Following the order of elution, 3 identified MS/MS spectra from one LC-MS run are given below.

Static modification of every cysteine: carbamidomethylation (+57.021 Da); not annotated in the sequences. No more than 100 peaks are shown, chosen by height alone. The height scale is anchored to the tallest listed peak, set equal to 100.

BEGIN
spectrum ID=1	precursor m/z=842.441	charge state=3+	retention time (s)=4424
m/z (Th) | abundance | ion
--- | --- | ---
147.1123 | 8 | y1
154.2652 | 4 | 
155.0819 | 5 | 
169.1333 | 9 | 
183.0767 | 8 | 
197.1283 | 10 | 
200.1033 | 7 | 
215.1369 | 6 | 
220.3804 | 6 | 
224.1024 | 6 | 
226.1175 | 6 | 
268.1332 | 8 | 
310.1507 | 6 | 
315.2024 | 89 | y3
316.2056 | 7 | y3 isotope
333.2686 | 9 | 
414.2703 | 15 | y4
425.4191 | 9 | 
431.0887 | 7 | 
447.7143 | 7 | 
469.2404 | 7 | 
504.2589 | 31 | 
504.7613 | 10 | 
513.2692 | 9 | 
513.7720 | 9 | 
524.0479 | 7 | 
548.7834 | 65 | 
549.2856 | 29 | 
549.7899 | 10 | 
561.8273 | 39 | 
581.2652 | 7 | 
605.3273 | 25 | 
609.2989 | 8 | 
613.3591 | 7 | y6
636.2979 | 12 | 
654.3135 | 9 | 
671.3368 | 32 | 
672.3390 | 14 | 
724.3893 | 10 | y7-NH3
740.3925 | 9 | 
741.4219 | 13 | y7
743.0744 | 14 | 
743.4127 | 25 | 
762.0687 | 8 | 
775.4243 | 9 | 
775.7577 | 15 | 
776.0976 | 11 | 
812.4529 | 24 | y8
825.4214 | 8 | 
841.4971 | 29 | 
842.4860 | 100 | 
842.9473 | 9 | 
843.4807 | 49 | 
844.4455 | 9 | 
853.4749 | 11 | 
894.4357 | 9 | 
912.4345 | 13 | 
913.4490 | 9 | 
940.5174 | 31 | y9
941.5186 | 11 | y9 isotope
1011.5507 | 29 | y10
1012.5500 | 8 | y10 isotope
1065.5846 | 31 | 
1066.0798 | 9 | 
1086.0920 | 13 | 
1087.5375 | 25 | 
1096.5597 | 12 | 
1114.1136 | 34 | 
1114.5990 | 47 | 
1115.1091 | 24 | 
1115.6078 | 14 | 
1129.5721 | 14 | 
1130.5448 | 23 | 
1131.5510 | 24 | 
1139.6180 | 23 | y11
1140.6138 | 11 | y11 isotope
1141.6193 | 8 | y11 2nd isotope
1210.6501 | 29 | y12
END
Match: [+42.0106]-M[+15.9949]QGSITTPGSIALAQAQAQAQVPAK (90%)
Calculated mass: 2524.2955 Da
Bonds covered: 10 of 24

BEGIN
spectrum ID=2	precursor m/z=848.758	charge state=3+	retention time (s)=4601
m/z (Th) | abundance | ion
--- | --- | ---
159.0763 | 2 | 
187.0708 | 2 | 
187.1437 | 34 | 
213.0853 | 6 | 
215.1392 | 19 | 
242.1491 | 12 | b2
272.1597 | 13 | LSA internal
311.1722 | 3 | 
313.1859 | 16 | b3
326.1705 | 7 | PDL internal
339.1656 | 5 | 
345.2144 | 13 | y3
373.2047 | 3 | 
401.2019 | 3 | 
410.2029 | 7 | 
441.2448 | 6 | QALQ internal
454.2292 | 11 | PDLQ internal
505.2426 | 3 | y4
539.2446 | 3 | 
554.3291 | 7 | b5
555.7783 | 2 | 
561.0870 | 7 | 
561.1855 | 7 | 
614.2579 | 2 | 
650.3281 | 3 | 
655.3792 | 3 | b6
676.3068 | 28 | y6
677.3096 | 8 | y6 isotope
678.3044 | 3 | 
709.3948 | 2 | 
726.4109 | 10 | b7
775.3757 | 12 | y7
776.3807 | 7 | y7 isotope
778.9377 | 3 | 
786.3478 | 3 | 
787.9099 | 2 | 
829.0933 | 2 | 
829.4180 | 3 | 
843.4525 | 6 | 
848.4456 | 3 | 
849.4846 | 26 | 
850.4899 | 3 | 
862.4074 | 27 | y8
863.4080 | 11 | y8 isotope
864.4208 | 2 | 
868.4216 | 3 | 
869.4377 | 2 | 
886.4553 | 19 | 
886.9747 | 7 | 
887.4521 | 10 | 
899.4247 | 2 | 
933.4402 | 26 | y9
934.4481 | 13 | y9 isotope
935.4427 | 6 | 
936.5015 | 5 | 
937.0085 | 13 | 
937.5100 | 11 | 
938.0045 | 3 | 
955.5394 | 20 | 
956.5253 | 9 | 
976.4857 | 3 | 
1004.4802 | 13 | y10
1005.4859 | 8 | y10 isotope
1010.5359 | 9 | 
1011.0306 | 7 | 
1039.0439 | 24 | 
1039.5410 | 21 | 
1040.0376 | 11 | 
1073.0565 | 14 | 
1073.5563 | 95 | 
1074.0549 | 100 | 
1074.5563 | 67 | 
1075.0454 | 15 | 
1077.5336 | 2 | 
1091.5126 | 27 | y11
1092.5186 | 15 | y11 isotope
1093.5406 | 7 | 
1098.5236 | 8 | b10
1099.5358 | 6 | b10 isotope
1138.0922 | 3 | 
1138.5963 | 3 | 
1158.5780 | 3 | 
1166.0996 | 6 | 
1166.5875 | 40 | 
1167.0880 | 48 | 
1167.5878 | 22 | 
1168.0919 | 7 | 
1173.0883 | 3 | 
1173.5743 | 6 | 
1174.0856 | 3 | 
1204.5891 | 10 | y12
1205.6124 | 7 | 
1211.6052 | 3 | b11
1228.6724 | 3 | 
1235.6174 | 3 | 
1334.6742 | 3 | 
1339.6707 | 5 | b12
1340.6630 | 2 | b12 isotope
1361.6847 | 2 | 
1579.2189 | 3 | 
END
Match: IQALQTACPDLQLSAASVGNCPTK selected as M+1 (90%)
Calculated mass: 2542.2520 Da
Bonds covered: 16 of 23

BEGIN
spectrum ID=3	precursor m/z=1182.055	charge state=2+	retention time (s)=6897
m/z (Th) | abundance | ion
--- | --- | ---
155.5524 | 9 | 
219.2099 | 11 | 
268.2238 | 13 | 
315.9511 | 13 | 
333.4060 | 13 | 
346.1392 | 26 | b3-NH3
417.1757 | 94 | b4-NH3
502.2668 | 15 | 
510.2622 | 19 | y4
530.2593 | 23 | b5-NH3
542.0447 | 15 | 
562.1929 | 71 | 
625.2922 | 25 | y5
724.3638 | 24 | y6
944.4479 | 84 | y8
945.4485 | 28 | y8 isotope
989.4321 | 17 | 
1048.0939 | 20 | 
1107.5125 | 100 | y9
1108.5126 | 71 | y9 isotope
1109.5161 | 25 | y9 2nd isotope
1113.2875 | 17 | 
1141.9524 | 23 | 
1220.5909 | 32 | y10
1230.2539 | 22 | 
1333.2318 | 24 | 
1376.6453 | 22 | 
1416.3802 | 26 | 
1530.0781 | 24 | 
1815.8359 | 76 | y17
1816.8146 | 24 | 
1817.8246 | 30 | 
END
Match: QSFAIGGSGSSYIYGYVDATYR selected as M+1 (90%)
Calculated mass: 2361.0913 Da
Bonds covered: 7 of 21

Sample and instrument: Species of origin: Homo sapiens. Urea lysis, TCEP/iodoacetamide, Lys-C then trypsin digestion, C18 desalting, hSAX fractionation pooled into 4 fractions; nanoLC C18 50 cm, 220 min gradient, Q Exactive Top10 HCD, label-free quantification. Sample details: strain: NB4; material: cells; medium: RPMI-1640; method: label-free nanoLC-MS/MS, Q Exactive, Top10 HCD. Peptides were produced with trypsin as the protease. Note that fragmentation was by HCD.